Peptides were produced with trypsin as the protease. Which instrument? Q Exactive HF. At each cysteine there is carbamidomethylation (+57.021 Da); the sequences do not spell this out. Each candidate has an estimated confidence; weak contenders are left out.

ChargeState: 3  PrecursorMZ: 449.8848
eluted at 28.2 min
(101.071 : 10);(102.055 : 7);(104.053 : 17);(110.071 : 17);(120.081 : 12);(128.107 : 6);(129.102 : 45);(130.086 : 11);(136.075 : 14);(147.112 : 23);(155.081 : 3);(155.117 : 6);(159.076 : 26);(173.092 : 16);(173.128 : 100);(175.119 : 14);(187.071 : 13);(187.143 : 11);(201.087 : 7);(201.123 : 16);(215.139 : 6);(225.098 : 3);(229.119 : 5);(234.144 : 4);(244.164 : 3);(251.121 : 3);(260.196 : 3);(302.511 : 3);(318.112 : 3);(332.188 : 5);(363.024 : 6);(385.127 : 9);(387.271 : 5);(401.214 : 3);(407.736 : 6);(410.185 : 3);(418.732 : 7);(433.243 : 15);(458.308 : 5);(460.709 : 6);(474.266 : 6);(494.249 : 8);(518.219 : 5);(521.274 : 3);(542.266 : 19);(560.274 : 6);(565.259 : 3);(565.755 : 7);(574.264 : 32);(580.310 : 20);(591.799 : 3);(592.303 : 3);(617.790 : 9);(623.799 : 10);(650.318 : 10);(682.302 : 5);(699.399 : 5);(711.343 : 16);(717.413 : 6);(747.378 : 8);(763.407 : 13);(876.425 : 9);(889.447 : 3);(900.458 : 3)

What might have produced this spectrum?
TVCSHIENM(+15.99)LK
How sure: 0.99
Could also be: none found

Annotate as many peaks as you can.
a2 at 173.128; y1-H2O at 129.102; y9(2+) at 574.264; y1 at 147.112; y9-CH4SO(2+) at 542.266; immonium M at 104.053; immonium H at 110.071; b2 at 201.123; y6 at 763.407; y1-NH3 at 130.086; y10(2+) at 623.799; y5 at 650.318; CSH internal at 385.127; y8(2+) at 494.249; immonium E at 102.055; y9-NH3(2+) at 565.755; y6-CH4SO at 699.399; y9-H2O(2+) at 565.259; y2 at 260.196; SH internal at 225.098; y7 at 900.458; y10-CH4SO(2+) isotope at 592.303; y4 at 521.274; y10-CH4SO(2+) at 591.799

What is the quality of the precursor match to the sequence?
The mass error is +0.2 ppm, as the calculated m/z is 449.8847.

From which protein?
Large ribosomal subunit protein uL6 (A0A7M7TBN8), residues 70 to 80.

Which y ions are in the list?
y1, y2, y4, y5, y6, y7, y8, y9 and y10.

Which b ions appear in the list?
b2.